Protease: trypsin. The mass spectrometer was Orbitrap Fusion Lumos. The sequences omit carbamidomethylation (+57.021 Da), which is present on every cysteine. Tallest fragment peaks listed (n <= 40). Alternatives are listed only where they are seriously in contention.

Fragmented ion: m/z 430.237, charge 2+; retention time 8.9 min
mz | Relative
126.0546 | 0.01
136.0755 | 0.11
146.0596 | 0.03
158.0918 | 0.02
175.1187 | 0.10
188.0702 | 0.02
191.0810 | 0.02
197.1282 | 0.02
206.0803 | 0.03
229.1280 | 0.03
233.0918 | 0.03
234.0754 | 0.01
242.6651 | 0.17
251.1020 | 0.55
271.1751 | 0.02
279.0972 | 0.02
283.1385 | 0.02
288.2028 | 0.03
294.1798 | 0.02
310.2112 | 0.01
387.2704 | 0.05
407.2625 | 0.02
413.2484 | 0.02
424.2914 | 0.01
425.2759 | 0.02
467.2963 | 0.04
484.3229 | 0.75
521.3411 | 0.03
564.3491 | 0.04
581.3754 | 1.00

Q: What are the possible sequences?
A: {"DYPPVLR": "99%"}

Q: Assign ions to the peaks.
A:
- 136.0755: immonium Y
- 158.0918: y1-NH3
- 175.1187: y1
- 197.1282: int(PV)
- 242.6651: y4++
- 251.1020: a2
- 271.1751: y2-NH3
- 279.0972: b2
- 288.2028: y2
- 294.1798: int(PPV)
- 310.2112: int(PVL)
- 387.2704: y3
- 407.2625: int(PPVL)
- 467.2963: y4-NH3
- 484.3229: y4
- 564.3491: y5-NH3
- 581.3754: y5

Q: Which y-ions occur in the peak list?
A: y1, y2, y3, y4 and y5.

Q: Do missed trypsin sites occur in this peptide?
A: Zero.

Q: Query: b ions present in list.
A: b2.

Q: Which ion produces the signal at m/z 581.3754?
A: m/z: 581.3754 | Ion: y5 | Description: the last 5 residues (PPVLR), charge 1+